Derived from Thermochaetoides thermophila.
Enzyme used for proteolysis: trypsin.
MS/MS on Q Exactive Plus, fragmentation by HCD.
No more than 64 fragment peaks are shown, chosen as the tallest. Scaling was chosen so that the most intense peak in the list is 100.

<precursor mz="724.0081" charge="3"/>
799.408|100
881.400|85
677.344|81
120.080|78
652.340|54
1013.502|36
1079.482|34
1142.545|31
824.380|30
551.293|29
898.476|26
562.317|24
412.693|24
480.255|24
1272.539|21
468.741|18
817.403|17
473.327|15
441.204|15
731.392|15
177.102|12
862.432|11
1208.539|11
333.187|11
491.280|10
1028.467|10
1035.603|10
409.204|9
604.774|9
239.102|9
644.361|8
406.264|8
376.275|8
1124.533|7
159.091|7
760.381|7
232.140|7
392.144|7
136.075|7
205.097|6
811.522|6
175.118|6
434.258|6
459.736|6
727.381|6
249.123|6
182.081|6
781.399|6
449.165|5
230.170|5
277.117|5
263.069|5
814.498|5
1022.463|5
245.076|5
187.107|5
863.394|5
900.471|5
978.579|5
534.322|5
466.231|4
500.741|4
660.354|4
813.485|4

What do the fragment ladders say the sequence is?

The precursor at m/z 724.0081, charge 3+, has a neutral mass of 2169.002 Da.

With water plus a proton (19.018) as the starting point, the y ladder from the C-terminus reads:
y1 175.118: +156.100 = R
y2 232.140: +57.022 = G
y3 333.187: +101.047 = T
y4 480.255: +147.068 = F
y5 551.293: +71.038 = A
y6 652.340: +101.047 = T
y7 799.408: +147.068 = F
y8 898.476: +99.068 = V
y9 1013.502: +115.026 = D
y10 1142.545: +129.043 = E
MH+ minus the last y ion: 1027.46 = a stretch of undetermined residues

b ladder as read from the N-terminus, with a proton (1.007) as the base:
b2 434.258: +433.251 = a gap that could be F + G, after taking off the terminal +229.16
b3 491.280: +57.022 = G
b4 562.317: +71.037 = A
b5 677.344: +115.027 = D
b6 824.380: +147.036 = M(+15.99)
b7 881.400: +57.020 = G
b8 1028.467: +147.067 = F
b10 1272.539: +244.072 = a gap that could be D + E, or M(+15.99) + P

Reading, N- to C-terminus: <gap 433.251>GADM[+15.9949]GFEDVFTAFTGR (unresolved stretches are given as masses).

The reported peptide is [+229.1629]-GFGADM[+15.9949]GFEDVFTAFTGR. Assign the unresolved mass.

433.251 = [+229.1629]-GF (calculated 433.253)
The peptide's calculated mass is 2169.004 Da.

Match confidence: 99%
Fragment ions: Imm-F (120.08), y1 (175.12), internal FG-CO (177.10), internal FG (205.10), intact tag (230.17), y2 (232.14), internal ED (245.08), internal FT (249.12), internal DM[+15.9949] (263.07), internal FE (277.12), y3 (333.19), internal FED (392.14), a2 (406.26), b2 (434.26), internal GFED (449.17), y4 (480.26), b3 (491.28), a4 (534.32), y5 (551.29), b4 (562.32), y6 (652.34), b5 (677.34), b6-CH4SO (760.38), y7-H2O (781.40), y7 (799.41), b7-CH4SO (817.40), b6 (824.38), b7-H2O (863.39), b7 (881.40), y8 (898.48), y9 (1013.50), b8 (1028.47), y10-H2O (1124.53), y10 (1142.55), b10-CH4SO (1208.54), b10 (1272.54)